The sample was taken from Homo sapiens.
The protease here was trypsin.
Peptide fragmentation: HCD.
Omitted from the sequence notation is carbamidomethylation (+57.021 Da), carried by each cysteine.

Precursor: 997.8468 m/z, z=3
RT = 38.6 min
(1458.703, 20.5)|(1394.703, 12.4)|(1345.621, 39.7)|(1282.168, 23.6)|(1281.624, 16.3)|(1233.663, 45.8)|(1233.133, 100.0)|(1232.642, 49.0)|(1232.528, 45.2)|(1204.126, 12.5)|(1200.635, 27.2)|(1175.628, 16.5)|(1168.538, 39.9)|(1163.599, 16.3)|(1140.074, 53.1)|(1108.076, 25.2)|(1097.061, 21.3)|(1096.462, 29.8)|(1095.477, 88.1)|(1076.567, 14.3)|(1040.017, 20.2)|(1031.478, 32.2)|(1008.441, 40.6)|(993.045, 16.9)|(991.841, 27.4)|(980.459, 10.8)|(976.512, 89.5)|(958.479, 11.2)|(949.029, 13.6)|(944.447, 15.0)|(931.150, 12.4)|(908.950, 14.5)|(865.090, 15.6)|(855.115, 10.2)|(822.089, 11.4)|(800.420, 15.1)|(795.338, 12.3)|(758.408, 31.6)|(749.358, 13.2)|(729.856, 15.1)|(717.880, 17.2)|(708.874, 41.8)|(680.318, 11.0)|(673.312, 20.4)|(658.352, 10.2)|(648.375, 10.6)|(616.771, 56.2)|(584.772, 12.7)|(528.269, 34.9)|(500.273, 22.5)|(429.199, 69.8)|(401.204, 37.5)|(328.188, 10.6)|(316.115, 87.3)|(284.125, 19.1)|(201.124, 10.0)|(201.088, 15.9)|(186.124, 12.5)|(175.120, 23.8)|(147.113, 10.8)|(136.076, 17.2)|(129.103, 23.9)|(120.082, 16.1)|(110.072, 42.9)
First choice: AEDLVGKSLYVSATVILHSGSDM[+15.9949]VQAER - 0.99
Modifications: oxidation on M23; Share of listed intensity explained: 84%; Bond coverage: 18 of 27; Precursor neutral mass: 2990.519 Da
Assignments: 175.120 = y1 | 749.358 = y6 | 1008.441 = y9 | 1095.477 = y10 | 1232.528 = y11 | 616.771 = y11++ | 1345.621 = y12 | 673.312 = y12++ | 1458.703 = y13 | 729.856 = y13++ | 908.950 = y17++ | 958.479 = y18++ | 1040.017 = y19++ | 1140.074 = y21++ | 1204.126 = y22++ | 1232.642 = y23++ | 1282.168 = y24++ | 931.150 = y26+++ | 201.088 = b2 | 316.115 = b3 | 429.199 = b4 | 528.269 = b5 | 800.420 = b8 | 1076.567 = b10 | 1175.628 = b11 | 717.880 = b14++ | 949.029 = b18++ | 944.447 = y9-CH4SO | 1031.478 = y10-CH4SO | 1168.538 = y11-CH4SO | 584.772 = y11-CH4SO++ | 1281.624 = y12-CH4SO | 1394.703 = y13-CH4SO | 1108.076 = y21-CH4SO++ | 1200.635 = y23-CH4SO++ | 658.352 = b13-H2O++ | 708.874 = b14-H2O++ | 758.408 = b15-H2O++ | 401.204 = a4 | 500.273 = a5 | 976.512 = prec-CH4SO+++ | 991.841 = prec-H2O+++ | 186.124 = GK internal | 201.124 = SL internal | 328.188 = DLV internal | 110.072 = imm H | 136.076 = imm Y | 1233.133 = y23++ isotope